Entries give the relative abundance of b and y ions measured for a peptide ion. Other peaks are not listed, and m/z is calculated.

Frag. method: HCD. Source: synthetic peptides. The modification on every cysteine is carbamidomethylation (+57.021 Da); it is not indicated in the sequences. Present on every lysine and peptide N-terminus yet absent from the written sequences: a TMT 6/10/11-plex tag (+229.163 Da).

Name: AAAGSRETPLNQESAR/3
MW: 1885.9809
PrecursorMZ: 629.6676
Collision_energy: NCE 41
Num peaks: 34
175.12 90 y1+
246.16 12 y2+
301.21 29 b1+
333.19 53 y3+
372.24 28 b2+
436.74 13 b7++
443.28 34 b3+
457.74 12 y8++
462.23 14 y4+
487.27 44 b8++
500.30 36 b4+
508.26 2 y9++
535.79 4 b9++
587.34 27 b5+
590.29 19 y5+
592.34 40 b10++
649.36 51 b11++
650.83 2 y11++
694.35 3 y12++
704.33 44 y6+
713.39 23 b12++
722.86 5 y13++
758.38 10 y14++
777.91 26 b13++
793.90 17 y15++
817.42 28 y7+
821.42 13 b14++
856.94 17 b15++
914.47 100 y8+
973.53 3 b8+
1015.52 24 y9+
1144.56 21 y10+
1183.66 2 b10+
1297.71 4 b11+

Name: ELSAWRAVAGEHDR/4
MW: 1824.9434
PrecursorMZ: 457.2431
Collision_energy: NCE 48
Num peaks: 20
175.12 100 y1+
214.11 28 y3++
290.15 55 y2+
307.14 2 y5++
359.21 76 b1+
427.20 30 y3+
472.30 30 b2+
486.78 48 b6++
522.30 10 b7++
556.25 3 y4+
559.33 31 b3+
571.83 3 b8++
598.80 1 y10++
613.27 9 y5+
630.37 30 b4+
635.86 2 b10++
684.31 9 y6+
783.37 2 y7+
816.45 8 b5+
854.41 3 y8+

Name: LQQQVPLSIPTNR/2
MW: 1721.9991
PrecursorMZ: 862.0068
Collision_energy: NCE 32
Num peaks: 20
175.12 19 y1+
289.16 4 y2+
343.25 38 b1+
390.21 2 y3+
471.31 32 b2+
487.26 57 y4+
599.37 24 b3+
600.35 8 y5+
687.38 10 y6+
727.43 66 b4+
800.46 3 y7+
826.50 85 b5+
897.52 100 y8+
996.58 22 y9+
1036.64 10 b7+
1123.67 21 b8+
1124.64 25 y10+
1236.75 23 b9+
1252.70 22 y11+
1380.76 34 y12+

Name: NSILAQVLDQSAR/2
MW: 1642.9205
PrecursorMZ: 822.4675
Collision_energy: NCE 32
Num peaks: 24
175.12 23 y1+
246.16 4 y2+
333.19 5 y3+
344.21 26 b1+
431.25 34 b2+
461.25 100 y4+
544.33 43 b3+
576.27 9 y5+
657.41 40 b4+
689.36 11 y6+
728.45 24 b5+
788.43 10 y7+
856.51 31 b6+
916.48 13 y8+
955.58 22 b7+
987.52 29 y9+
1068.66 11 b8+
1100.61 31 y10+
1183.69 40 b9+
1213.69 10 y11+
1300.72 17 y12+
1311.75 3 b10+
1398.78 3 b11+
1469.82 5 b12+